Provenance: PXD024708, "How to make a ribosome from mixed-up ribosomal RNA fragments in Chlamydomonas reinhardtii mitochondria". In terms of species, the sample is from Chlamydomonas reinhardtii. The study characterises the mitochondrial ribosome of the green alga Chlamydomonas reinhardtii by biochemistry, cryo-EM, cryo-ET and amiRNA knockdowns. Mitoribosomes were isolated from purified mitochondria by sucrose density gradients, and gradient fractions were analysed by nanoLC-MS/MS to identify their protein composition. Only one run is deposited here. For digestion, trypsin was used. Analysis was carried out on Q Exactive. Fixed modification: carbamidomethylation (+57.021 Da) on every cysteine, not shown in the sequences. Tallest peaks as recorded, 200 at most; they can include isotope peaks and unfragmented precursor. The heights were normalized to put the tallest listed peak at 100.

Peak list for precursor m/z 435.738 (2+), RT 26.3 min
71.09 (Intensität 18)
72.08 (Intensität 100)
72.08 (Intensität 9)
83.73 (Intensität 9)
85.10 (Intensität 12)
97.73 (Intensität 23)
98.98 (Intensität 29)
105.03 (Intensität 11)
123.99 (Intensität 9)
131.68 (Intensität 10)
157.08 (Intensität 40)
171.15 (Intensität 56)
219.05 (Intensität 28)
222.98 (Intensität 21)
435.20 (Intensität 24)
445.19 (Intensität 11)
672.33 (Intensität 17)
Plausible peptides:
1) VVARPEEA (90%)
Calculated monoisotopic mass: 869.4607 Da
Backbone bonds with an ion: 2 of 7
Observed mass: 869.461 Da
Peak annotations: 72.08 = V immonium | 171.15 = a2 | 672.33 = y6 | 445.19 = y4